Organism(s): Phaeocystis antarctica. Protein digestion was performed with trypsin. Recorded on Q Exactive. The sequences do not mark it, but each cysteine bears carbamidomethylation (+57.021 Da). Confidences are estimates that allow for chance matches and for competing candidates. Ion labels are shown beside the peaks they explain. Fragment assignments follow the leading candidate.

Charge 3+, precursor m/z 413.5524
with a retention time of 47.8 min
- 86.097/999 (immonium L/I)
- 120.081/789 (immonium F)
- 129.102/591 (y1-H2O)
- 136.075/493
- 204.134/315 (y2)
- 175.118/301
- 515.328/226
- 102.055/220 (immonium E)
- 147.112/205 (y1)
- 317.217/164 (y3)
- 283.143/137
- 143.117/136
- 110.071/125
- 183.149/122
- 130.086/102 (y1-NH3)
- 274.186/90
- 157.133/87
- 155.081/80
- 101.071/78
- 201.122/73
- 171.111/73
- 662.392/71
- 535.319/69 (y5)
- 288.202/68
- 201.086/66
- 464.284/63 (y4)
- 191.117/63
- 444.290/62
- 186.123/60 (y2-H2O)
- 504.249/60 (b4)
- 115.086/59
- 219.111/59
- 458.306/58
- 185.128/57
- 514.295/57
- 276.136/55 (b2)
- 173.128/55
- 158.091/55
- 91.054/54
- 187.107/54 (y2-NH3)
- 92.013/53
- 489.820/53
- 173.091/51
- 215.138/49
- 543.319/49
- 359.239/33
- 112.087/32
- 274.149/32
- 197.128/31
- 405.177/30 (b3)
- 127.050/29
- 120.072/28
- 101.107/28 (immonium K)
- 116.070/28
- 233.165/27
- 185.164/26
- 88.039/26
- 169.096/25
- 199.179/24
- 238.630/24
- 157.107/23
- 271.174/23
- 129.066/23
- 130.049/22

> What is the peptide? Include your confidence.
M[Oxidation]KEVAEAFLGK (99%)

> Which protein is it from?
Heat shock protein 70 (PANT1444_LOCUS8552, A0A7S0HJD5), residues 76 to 86 (not unique: other genes encoding it, 1).